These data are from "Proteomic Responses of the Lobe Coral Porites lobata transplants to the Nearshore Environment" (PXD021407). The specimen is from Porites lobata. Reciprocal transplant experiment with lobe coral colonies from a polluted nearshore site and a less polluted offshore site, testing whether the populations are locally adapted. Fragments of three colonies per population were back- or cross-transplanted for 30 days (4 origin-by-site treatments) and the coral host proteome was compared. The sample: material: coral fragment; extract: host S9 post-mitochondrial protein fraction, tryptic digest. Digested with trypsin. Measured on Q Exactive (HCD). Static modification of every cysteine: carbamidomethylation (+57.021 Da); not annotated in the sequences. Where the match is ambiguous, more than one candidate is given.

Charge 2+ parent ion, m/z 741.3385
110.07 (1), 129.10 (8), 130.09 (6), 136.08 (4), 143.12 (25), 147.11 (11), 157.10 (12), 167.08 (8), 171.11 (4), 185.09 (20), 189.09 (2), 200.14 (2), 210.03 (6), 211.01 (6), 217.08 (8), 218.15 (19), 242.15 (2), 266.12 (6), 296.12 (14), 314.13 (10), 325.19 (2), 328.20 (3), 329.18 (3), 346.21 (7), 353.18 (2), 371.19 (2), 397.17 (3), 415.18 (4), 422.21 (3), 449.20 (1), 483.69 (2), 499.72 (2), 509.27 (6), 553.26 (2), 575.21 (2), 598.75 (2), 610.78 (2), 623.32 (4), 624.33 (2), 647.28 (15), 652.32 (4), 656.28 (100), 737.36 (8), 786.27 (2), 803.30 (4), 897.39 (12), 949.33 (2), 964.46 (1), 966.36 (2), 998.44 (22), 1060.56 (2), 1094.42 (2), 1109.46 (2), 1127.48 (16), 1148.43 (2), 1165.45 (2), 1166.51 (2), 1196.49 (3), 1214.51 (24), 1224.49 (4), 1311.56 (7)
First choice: GIPSETCNNYQAK
Certainty: firm, 99%
Elemental formula: C61H96N18O23S
Calculated monoisotopic mass: 1480.6616 Da
Precursor mass error: +0.5 ppm
Intensity explained: 85%
Bonds covered: 11 of 12
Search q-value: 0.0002
Protein: cathepsin X (PLOB_00043203, A0ABN8PFX9)
Residues: 147-159
Annotated peaks: 129.10 = y1-H2O, 130.09 = y1-NH3, 136.08 = immonium Y, 143.12 = a2, 147.11 = y1, 157.10 = PS-CO internal, 167.08 = PS-H2O internal, 171.11 = b2, 185.09 = PS internal, 189.09 = SE-CO internal, 200.14 = y2-H2O, 217.08 = SE internal, 218.15 = y2, 296.12 = PSE-H2O internal, 314.13 = PSE internal, 328.20 = y3-H2O, 329.18 = y3-NH3, 346.21 = y3, 415.18 = PSET internal, 449.20 = y7²⁺, 499.72 = y8²⁺, 509.27 = y4, 575.21 = PSETC internal, 598.75 = y10-H2O²⁺, 623.32 = y5, 647.28 = y11-H2O²⁺, 656.28 = y11²⁺, 737.36 = y6, 897.39 = y7, 998.44 = y8, 1109.46 = y9-H2O, 1127.48 = y9, 1196.49 = y10-H2O, 1214.51 = y10, 1311.56 = y11